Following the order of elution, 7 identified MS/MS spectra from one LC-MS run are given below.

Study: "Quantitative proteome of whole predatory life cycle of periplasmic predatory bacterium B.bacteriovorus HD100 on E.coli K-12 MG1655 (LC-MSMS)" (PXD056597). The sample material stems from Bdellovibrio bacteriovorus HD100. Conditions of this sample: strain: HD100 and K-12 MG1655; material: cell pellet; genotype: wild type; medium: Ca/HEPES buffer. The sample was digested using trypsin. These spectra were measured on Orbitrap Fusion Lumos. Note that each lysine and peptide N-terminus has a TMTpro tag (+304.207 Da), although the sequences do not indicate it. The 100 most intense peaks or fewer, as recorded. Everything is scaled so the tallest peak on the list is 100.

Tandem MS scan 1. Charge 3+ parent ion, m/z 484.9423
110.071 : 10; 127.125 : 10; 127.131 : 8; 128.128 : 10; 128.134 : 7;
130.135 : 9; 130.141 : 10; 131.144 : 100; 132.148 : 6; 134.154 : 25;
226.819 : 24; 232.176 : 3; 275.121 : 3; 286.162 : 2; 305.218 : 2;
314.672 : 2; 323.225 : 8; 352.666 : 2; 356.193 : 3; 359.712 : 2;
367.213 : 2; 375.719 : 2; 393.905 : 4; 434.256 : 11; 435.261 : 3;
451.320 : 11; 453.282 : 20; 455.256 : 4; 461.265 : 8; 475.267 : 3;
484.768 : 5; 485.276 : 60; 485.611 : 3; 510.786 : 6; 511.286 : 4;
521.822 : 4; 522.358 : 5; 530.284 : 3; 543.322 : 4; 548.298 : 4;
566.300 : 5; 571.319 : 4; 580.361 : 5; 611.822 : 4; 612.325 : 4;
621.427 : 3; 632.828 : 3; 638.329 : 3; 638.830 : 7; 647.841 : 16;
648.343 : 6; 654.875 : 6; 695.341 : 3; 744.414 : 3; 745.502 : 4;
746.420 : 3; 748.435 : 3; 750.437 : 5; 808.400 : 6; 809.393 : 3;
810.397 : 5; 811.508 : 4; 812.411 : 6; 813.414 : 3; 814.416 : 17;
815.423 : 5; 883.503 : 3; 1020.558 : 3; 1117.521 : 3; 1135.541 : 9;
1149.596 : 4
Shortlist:
1. NEM[Oxidation]HVAK	90%
Mods: oxidation on M3 | Precursor error: -0.1 ppm | Share of listed intensity explained: 39% | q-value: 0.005 | Neutral mass: 1451.805 Da
Matched peaks: 131.144: reporter ion, 134.154: reporter ion, 451.320: y1, 128.128: reporter ion, 130.141: reporter ion, 127.125: reporter ion, 110.071: imm. H, 130.135: reporter ion, 127.131: reporter ion, 128.134: reporter ion, 132.148: reporter ion, 522.358: y2, 548.298: b2, 530.284: b2-H2O, 695.341: b3, 621.427: y3

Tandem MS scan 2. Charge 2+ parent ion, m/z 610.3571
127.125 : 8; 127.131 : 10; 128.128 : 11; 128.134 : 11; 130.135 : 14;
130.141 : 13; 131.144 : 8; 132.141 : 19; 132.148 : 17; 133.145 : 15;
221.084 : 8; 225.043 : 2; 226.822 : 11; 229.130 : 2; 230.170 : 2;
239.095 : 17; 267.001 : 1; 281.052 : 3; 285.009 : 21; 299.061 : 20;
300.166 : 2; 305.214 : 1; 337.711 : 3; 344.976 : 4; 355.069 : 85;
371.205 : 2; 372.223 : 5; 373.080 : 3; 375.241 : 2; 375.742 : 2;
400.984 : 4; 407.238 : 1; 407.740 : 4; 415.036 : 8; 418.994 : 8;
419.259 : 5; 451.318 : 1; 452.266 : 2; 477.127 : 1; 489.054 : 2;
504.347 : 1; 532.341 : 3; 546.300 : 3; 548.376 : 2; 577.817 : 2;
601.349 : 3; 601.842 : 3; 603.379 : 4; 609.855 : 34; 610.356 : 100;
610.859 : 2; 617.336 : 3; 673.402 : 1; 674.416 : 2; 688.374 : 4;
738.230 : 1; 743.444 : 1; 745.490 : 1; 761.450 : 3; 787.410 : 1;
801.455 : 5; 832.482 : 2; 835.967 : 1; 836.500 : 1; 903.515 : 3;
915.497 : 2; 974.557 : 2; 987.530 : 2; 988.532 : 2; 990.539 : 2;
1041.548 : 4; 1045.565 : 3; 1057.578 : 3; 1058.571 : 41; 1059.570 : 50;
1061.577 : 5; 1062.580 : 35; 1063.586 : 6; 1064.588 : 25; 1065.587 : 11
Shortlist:
1. NLAASAAAAR	90%
Mods: only the fixed ones | Precursor error: -0.7 ppm | Share of listed intensity explained: 38% | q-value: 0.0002 | Neutral mass: 1218.700 Da
Matched peaks: 610.356: precursor++, 132.141: reporter ion, 132.148: reporter ion, 133.145: reporter ion, 130.135: reporter ion, 130.141: reporter ion, 128.134: reporter ion, 128.128: reporter ion, 127.131: reporter ion, 131.144: reporter ion, 127.125: reporter ion, 419.259: b1, 801.455: y9, 603.379: b3, 688.374: y8, 532.341: b2, 617.336: y7, 903.515: b7, 601.349: precursor-H2O++, 601.842: precursor-NH3++, 546.300: y6, 761.450: b5, 832.482: b6, 674.416: b4, 229.130: y2-NH3, 610.859: precursor++ isotope, 300.166: y3-NH3, 974.557: b8, 371.205: y4-NH3, 743.444: b5-H2O, 305.214: whole tag, 504.347: a2

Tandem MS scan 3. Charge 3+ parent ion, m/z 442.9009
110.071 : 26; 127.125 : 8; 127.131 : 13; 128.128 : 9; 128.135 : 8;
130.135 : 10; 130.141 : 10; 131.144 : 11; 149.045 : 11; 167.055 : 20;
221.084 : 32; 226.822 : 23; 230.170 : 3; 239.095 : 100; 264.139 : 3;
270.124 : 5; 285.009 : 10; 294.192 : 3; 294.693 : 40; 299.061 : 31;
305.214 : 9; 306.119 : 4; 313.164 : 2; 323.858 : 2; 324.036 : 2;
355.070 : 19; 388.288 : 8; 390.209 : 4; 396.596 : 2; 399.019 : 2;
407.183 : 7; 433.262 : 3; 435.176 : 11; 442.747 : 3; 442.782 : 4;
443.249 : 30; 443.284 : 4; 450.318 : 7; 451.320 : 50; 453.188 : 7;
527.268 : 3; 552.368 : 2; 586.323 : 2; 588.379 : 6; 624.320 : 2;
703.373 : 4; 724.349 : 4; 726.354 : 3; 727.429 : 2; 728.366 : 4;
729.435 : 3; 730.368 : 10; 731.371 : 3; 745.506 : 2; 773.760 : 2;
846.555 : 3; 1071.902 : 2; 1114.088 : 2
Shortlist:
1. WPDPHSQR	90%
Mods: only the fixed ones | Precursor error: +0.6 ppm | Share of listed intensity explained: 20% | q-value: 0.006 | Neutral mass: 1325.681 Da
Matched peaks: 110.071: imm. H, 127.131: reporter ion, 131.144: reporter ion, 130.135: reporter ion, 130.141: reporter ion, 305.214: whole tag, 128.128: reporter ion, 127.125: reporter ion, 128.135: reporter ion, 703.373: b3, 390.209: y3, 264.139: y4++, 527.268: y4, 624.320: y5

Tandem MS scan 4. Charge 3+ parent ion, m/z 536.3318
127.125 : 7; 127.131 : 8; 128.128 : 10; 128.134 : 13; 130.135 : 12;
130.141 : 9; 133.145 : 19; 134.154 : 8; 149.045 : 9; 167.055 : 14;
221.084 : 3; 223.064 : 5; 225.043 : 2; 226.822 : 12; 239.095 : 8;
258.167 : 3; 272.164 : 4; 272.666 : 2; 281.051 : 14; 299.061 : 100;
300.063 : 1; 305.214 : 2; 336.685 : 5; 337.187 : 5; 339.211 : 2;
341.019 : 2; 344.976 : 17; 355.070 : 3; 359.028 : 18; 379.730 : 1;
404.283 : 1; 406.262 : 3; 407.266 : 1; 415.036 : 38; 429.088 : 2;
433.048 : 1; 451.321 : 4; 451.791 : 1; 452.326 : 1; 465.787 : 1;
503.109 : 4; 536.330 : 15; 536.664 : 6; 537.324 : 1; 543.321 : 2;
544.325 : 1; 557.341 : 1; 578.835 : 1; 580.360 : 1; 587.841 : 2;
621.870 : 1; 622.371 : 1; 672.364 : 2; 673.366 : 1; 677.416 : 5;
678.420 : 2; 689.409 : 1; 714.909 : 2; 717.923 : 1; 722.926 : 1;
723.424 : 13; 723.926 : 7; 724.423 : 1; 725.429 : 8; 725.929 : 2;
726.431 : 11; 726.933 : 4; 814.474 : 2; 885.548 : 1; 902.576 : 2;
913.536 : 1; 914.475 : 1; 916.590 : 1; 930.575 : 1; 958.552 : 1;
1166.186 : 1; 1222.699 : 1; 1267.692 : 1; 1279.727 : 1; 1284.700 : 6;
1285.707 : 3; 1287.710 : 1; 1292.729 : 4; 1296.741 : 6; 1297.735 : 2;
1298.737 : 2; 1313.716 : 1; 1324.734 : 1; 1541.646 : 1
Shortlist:
1. VVRDGVPEK	90%
Mods: only the fixed ones | Precursor error: +2.3 ppm | Share of listed intensity explained: 26% | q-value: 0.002 | Neutral mass: 1605.974 Da
Matched peaks: 133.145: reporter ion, 536.330: precursor+++, 128.134: reporter ion, 130.135: reporter ion, 128.128: reporter ion, 130.141: reporter ion, 134.154: reporter ion, 127.131: reporter ion, 127.125: reporter ion, 536.664: precursor+++ isotope, 677.416: y3, 451.321: y1, 305.214: whole tag, 339.211: y3++, 814.474: b5-NH3, 678.420: y3 isotope, 902.576: a6, 580.360: y2, 930.575: b6, 913.536: b6-NH3, 578.835: b8++, 404.283: b1, 452.326: y1 isotope, 465.787: b6++

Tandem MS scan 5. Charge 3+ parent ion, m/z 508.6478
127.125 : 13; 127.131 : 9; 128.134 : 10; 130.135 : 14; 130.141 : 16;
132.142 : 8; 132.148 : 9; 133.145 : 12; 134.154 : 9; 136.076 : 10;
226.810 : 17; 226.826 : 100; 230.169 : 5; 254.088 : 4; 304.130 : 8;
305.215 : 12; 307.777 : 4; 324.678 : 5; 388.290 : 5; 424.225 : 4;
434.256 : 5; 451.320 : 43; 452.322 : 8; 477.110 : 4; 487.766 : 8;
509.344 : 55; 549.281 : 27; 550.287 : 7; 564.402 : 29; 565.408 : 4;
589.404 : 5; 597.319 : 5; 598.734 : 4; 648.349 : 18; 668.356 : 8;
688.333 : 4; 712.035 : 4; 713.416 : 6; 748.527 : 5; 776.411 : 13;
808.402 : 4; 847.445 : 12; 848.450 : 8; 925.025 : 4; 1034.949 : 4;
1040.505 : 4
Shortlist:
1. EDVQAILK	99%
Mods: only the fixed ones | Precursor error: -0.0 ppm | Share of listed intensity explained: 51% | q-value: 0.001 | Neutral mass: 1522.922 Da
Matched peaks: 451.320: y1, 564.402: y2, 549.281: b2, 648.349: b3, 130.141: reporter ion, 130.135: reporter ion, 127.125: reporter ion, 776.411: b4, 133.145: reporter ion, 847.445: b5, 305.215: whole tag, 128.134: reporter ion, 127.131: reporter ion, 134.154: reporter ion, 132.148: reporter ion, 848.450: b5 isotope, 132.142: reporter ion, 452.322: y1 isotope, 550.287: b2 isotope, 434.256: b1, 748.527: y4, 565.408: y2 isotope

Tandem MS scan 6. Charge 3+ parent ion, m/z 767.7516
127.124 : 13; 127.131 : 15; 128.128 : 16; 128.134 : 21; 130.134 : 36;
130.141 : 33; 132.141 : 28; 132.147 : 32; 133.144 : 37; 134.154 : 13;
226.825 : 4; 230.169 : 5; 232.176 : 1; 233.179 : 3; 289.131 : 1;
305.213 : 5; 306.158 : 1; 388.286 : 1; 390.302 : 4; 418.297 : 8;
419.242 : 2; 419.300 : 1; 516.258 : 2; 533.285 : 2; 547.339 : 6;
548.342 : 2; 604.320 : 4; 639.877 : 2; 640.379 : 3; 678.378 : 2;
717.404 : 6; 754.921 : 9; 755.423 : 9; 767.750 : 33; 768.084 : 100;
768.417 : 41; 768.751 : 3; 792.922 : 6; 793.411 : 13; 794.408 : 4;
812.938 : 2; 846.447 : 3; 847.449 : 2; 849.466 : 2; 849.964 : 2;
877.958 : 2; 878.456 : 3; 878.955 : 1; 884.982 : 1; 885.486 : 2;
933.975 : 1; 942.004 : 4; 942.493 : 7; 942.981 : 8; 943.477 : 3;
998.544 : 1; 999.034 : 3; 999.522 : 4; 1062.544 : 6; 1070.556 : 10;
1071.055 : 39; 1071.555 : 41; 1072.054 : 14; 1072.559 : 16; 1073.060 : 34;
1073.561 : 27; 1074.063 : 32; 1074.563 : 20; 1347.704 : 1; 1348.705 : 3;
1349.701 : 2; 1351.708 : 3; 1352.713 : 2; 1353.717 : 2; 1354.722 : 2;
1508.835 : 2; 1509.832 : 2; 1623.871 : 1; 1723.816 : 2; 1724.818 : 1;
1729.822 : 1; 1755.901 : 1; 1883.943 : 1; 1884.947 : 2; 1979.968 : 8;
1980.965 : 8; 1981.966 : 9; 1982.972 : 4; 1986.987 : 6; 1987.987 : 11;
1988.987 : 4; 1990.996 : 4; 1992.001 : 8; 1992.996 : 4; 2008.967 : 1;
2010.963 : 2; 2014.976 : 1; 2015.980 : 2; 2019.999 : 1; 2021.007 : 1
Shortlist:
1. IEMDTEKELANLMR	99%
Mods: only the fixed ones | Precursor error: -1.5 ppm | Share of listed intensity explained: 43% | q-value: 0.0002 | Neutral mass: 2300.233 Da
Matched peaks: 133.144: reporter ion, 130.134: reporter ion, 767.750: precursor+++, 130.141: reporter ion, 132.147: reporter ion, 132.141: reporter ion, 128.134: reporter ion, 128.128: reporter ion, 127.131: reporter ion, 127.124: reporter ion, 793.411: b4, 134.154: reporter ion, 755.423: y10++ isotope, 754.921: y10++, 418.297: b1, 717.404: y6, 547.339: b2, 792.922: b8++, 305.213: whole tag, 390.302: a1, 794.408: b4 isotope, 942.004: b11++, 604.320: y5, 878.456: y12++ isotope, 846.447: y7, 640.379: y8++ isotope, 533.285: y4, 849.964: b9++ isotope, 885.486: b10++ isotope, 877.958: y12++, 639.877: y8++, 1884.947: y13 isotope, 847.449: y7 isotope, 678.378: b3, 849.466: b9++, 419.242: y3, 1508.835: y10, 548.342: b2 isotope, 1509.832: y10 isotope, 516.258: y4-NH3, 884.982: b10++, 306.158: y2, 289.131: y2-NH3, 878.955: y12++ 2nd isotope, 1623.871: y11, 419.300: b1 isotope, 1883.943: y13, 998.544: b12++

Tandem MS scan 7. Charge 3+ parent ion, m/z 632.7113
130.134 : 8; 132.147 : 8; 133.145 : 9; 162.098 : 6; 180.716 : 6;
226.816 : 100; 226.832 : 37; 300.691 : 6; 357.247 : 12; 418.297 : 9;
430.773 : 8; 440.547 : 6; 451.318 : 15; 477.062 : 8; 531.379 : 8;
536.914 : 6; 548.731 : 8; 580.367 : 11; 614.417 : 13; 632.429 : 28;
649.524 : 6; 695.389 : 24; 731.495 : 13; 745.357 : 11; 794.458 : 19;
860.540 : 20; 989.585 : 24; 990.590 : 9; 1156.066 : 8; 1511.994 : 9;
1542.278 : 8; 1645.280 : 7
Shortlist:
1. IITVEEIVDEK	99%
Mods: only the fixed ones | Precursor error: +0.4 ppm | Share of listed intensity explained: 40% | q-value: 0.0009 | Neutral mass: 1895.112 Da
Matched peaks: 695.389: y3, 989.585: b6, 860.540: b5, 794.458: y4, 451.318: y1, 731.495: b4, 614.417: b3-H2O, 580.367: y2, 990.590: b6 isotope, 418.297: b1, 133.145: reporter ion, 531.379: b2, 130.134: reporter ion, 132.147: reporter ion